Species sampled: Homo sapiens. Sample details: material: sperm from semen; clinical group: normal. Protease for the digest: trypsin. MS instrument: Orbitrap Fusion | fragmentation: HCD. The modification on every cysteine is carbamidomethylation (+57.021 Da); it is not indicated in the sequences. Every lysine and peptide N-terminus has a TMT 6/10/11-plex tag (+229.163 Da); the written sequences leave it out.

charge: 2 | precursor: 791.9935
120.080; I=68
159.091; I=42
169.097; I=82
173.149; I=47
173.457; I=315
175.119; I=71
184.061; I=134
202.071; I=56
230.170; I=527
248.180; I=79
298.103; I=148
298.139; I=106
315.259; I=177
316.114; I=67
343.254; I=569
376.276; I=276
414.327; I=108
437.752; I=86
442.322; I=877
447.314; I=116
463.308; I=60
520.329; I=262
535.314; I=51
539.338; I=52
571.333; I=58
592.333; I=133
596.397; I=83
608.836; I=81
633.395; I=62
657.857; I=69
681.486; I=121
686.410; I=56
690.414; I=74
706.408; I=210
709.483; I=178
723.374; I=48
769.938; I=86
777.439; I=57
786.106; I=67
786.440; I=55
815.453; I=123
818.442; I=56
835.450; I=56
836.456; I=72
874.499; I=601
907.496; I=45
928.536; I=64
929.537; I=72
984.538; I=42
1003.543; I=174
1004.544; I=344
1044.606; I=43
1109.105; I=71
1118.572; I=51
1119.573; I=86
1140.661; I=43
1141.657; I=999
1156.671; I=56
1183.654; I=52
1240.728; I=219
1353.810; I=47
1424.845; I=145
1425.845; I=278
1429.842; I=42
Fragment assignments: 376.28 y1 +K, 447.31 y2 +A, 633.40 y3 +W, 690.41 y4 +G, 777.44 y5 +S, 874.50 y6 +P, 437.75 y6^2, 1044.61 y8 +GL, 1141.66 y9 +P, 571.33 y9^2, 1240.73 y10 +V, 343.25 b1 +I, 442.32 b2 +V, 596.40 b4 +PG, 709.48 b5 +L, 315.26 a1, 414.33 a2, 681.49 a5, 159.09 imm W, 230.17 cleaved tag
Rank 1: IVPGLPSGWAK
Confidence: secure
Competing matches: none in contention
Formula: C70[13C]8H125N15[15N]2O17; Calculated monoisotopic mass: 1581.9648 Da; Explained intensity: 55%; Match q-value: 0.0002; From protein: Ubiquitin carboxyl-terminal hydrolase 8 (USP8, P40818); Protein's organism: Homo sapiens; Observed mass: 1581.972 Da